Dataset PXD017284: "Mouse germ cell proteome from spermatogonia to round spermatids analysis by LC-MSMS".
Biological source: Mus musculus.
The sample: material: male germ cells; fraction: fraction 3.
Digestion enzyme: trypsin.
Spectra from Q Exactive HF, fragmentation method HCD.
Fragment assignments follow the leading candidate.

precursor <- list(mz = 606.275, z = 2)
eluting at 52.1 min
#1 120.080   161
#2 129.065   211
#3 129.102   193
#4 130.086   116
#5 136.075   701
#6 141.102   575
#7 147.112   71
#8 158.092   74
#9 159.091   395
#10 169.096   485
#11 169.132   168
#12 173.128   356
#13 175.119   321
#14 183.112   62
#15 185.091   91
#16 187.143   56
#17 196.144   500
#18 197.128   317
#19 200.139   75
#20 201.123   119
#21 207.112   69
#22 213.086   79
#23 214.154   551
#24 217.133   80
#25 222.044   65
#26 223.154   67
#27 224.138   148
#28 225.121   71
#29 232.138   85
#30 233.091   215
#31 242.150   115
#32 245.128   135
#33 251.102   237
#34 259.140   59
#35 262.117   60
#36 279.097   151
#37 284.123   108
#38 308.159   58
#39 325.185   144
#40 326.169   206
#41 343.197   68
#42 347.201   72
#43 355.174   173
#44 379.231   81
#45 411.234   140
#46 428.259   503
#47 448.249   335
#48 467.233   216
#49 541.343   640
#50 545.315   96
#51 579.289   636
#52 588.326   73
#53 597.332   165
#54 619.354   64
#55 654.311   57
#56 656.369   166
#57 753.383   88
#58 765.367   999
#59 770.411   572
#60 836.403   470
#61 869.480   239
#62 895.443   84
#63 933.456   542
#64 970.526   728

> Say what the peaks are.
136.075 immonium Y; 158.092 y1-17; 159.091 immonium W; 175.119 y1; 251.102 a2; 259.140 y2-17; 279.097 b2; 284.123 int. DPA; 347.201 y3; 355.174 int. PAW; 448.249 y4; 467.233 y8(2+); 579.289 y5; 765.367 y6; 836.403 y7; 933.456 y8

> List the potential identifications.
YDPAWMTATR
Posterior probability: 99%

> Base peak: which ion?
That peak, m/z 765.367, is y6: the last 6 residues (WMTATR), charge 1+.

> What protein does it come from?
DNA repair protein complementing XP-C cells homolog (Xpc, P51612), residues 578 to 587.

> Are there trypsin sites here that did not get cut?
Count: 0.

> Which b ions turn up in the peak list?
b2.